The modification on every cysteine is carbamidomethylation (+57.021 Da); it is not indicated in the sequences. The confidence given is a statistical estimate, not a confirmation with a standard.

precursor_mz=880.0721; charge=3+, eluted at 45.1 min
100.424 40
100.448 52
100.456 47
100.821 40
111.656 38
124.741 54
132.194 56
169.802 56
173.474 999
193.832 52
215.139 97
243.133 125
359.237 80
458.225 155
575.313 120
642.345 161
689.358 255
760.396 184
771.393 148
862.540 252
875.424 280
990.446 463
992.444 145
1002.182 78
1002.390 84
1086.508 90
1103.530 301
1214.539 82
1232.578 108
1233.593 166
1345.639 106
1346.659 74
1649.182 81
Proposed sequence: IESQLAECM[Oxidation]SQLELDDANTDALR [high]
Modifications: oxidation on M9
Chemical formula: C106H176N30O44S2
Monoisotopic mass: 2637.1898 Da
Explained intensity: 53%
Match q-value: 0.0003
Neutral mass: 2637.194 Da
Assigned peaks: y3 = 359.24 | y5 = 575.31 | y6 = 689.36 | y7 = 760.40 | y8 = 875.42 | y9 = 990.45 | y10 = 1103.53 | y11 = 1232.58 | y12 = 1345.64 | b2 = 243.13 | b4 = 458.23 | b6 = 642.35 | b7 = 771.39 | y10-NH3 = 1086.51 | a2 = 215.14

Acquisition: The sample derives from Schizosaccharomyces japonicus. Conditions of this sample: material: vegetative cells; genotype: Pab2-TurboID fusion; treatment: bait: Pab2-TurboID proximity labeling; extract: streptavidin enrichment of biotinylated proteins. The sample was digested using trypsin. MS2 spectra: HCD, acquired on Orbitrap Fusion.